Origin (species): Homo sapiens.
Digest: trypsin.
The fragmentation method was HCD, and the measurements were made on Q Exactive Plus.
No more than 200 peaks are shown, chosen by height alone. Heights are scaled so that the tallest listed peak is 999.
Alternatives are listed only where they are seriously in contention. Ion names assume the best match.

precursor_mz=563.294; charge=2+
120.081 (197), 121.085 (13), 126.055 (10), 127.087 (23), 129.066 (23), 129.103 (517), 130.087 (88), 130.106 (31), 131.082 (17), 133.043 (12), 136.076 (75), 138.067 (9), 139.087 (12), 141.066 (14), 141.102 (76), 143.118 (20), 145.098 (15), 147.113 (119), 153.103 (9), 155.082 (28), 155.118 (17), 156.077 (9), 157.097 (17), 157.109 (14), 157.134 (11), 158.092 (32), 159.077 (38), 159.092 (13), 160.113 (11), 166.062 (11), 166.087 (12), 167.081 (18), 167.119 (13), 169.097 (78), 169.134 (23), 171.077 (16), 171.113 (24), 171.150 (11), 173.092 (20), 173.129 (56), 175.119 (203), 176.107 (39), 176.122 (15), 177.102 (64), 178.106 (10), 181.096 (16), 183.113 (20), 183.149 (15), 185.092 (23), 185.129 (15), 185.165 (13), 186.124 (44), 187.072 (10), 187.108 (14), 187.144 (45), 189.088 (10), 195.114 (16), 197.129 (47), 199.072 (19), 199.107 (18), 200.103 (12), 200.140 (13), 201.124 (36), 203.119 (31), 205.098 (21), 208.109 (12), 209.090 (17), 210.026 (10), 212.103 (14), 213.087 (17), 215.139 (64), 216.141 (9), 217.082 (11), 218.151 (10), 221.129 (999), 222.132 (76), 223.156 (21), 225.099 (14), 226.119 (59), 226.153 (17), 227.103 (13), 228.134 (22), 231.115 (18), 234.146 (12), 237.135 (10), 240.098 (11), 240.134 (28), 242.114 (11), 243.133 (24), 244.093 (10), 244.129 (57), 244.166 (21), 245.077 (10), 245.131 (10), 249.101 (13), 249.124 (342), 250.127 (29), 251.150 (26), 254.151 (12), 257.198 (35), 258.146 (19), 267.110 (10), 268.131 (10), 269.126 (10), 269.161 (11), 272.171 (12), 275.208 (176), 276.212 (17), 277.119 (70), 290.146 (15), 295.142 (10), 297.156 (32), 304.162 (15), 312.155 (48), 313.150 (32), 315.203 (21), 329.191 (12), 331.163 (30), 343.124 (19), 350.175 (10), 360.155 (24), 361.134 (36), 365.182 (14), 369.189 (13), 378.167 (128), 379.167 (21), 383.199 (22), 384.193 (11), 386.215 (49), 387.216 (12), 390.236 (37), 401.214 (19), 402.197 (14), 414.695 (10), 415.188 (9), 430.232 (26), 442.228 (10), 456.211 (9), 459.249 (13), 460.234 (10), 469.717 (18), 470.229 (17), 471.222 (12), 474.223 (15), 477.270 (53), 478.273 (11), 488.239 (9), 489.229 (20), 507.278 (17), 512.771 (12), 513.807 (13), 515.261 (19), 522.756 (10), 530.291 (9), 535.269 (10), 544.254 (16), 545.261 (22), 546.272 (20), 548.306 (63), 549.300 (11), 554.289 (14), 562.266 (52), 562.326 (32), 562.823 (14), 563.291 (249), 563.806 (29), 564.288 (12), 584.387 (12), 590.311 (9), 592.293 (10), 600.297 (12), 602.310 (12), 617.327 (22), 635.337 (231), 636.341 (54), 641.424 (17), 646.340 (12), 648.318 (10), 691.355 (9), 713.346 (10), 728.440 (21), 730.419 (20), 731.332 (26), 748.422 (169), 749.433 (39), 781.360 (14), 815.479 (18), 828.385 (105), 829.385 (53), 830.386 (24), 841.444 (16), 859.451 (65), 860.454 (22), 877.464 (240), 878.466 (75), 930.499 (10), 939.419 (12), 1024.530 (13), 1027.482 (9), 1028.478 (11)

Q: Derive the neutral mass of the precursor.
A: Mass (neutral) 1124.573 Da, computed as (m/z − 1.00728) × 2.

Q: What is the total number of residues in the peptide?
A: The peptide is 10 residues long.

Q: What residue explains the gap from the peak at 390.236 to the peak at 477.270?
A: Peak-to-peak difference 87.034; matches serine (S), residue mass 87.032.

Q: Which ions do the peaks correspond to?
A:
y1 147.113
y2 275.208
y3 390.236
y4 477.270
y5 548.306
y6 635.337
y7 748.422
y8 877.464
y9 1024.530
y9^2+ 512.771
b2 249.124
b3 378.167
y1-H2O 129.103
y1-NH3 130.087
y2-H2O 257.198
y5-H2O 530.291
y6-H2O 617.327
y8-H2O 859.451
y8-H2O^2+ 430.232
b2-H2O 231.115
b3-H2O 360.155
a2 221.129
a3 350.175
prec-H2O^2+ 554.289
prec^2+ 563.291
SA-CO internal 131.082
SA-H2O internal 141.066
SA internal 159.077
IS-CO internal 173.129
IS-H2O internal 183.113
IS internal 201.124
EI-CO internal 215.139
EI internal 243.133
DK internal 244.129
FE internal 277.119
SDK-H2O internal 313.150
SDK internal 331.163
SASD internal 361.134
ASDK internal 402.197
imm. F 120.081
imm. F 13C 121.085
y1-H2O 13C 130.106
EI-CO internal 13C 216.141
a2 13C 222.132
DK internal 13C 245.131
b2 13C 250.127
y2 13C 276.212
b3 13C 379.167
y4 13C 478.273
y6 13C 636.341
y8-H2O 13C 860.454
y8 13C 878.466

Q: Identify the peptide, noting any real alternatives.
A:
- TFEISASDKK	99%

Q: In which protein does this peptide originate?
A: Switch-associated protein 70 (SWAP70, Q9UH65), residues 283 to 292.

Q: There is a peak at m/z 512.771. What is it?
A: The identity of the m/z 512.771 peak is y9^2+: the last 9 residues (FEISASDKK), charge 2+.

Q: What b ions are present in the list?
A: b2 and b3.